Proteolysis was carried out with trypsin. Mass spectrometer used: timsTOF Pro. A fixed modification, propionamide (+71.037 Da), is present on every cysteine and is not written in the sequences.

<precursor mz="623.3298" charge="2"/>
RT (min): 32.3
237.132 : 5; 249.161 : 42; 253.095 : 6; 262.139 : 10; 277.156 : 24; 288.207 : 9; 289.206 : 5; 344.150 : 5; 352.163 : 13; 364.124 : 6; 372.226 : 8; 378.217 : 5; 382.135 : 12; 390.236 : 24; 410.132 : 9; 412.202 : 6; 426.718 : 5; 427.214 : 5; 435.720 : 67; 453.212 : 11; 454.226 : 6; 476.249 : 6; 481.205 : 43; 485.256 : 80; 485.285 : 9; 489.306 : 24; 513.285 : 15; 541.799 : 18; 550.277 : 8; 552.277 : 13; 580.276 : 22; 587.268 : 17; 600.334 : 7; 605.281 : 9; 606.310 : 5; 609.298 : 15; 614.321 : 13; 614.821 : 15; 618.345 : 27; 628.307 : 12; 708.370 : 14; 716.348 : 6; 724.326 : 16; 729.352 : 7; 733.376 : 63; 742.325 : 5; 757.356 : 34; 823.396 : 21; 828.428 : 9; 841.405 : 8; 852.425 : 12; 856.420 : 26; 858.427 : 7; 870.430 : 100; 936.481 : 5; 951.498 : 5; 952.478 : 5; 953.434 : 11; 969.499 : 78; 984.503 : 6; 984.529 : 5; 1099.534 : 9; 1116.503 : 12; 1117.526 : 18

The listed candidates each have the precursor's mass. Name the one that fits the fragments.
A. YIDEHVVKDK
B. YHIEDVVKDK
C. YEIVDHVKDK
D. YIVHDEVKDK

Selected: D, YIVHDEVKDK. A count of matched b and y ions gives 12 for A, 9 for B, 9 for C and 18 for D.

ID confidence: 99%
Interpreted peaks:
262.139 y2
390.236 y3
489.306 y4
618.345 y5
733.376 y6
870.430 y7
435.720 y7++
969.499 y8
485.256 y8++
541.799 y9++
277.156 b2
513.285 b4
628.307 b5
757.356 b6
856.420 b7
984.503 b8
1099.534 b9
550.277 b9++
372.226 y3-H2O
600.334 y5-H2O
716.348 y6-NH3
852.425 y7-H2O
426.718 y7-H2O++
427.214 y7-NH3++
951.498 y8-H2O
952.478 y8-NH3
476.249 y8-H2O++
249.161 a2
485.285 a4
828.428 a7
614.321 p-H2O++
614.821 p-NH3++
253.095 internal HD
352.163 internal VHD
364.124 internal HDE-H2O
382.135 internal HDE
481.205 internal VHDE